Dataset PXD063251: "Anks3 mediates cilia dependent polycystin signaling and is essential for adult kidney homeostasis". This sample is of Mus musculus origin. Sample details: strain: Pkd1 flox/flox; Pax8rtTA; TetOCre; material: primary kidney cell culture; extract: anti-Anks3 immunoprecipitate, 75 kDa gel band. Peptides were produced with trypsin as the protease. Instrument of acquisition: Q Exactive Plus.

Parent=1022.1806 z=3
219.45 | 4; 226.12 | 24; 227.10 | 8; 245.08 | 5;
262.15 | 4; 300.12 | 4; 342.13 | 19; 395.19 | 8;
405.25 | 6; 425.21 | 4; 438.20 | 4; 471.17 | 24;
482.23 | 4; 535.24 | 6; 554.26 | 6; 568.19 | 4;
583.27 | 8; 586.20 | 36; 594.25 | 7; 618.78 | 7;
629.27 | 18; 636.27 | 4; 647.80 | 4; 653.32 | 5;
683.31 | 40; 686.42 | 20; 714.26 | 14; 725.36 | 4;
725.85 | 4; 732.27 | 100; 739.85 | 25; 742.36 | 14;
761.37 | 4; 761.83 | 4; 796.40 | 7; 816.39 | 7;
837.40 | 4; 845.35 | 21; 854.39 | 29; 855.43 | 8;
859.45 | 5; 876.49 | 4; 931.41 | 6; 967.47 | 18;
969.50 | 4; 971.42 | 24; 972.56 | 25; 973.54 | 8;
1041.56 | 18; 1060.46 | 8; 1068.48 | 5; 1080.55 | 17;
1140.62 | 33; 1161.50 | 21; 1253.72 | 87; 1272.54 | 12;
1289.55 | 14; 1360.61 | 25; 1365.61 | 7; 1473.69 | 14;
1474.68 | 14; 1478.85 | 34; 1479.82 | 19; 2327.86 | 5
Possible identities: {"APLPPPLPEEVIPQPDSSLEILPEDEDGA": "90%"}
Intensity explained: 42%; Backbone bonds with an ion: 6 of 28; Protein's organism: Mus musculus; Neutral mass: 3063.520 Da; Order not shown by the fragments: A1-L7, P8-E10, P13-I21, P23-A29
Assigned peaks: 300.12 [internal PDS] | 342.13 [internal PED] | 405.25 [internal PLPP] | 438.20 [internal PQPD] | 471.17 [internal PEDE] | 586.20 [internal PEDED] | 629.27 [internal PDSSLE] | 686.42 [b7] | 714.26 [y7-H2O] | 732.27 [y7] | 845.35 [y8] | 1041.56 [b10] | 1140.62 [b11] | 1253.72 [b12]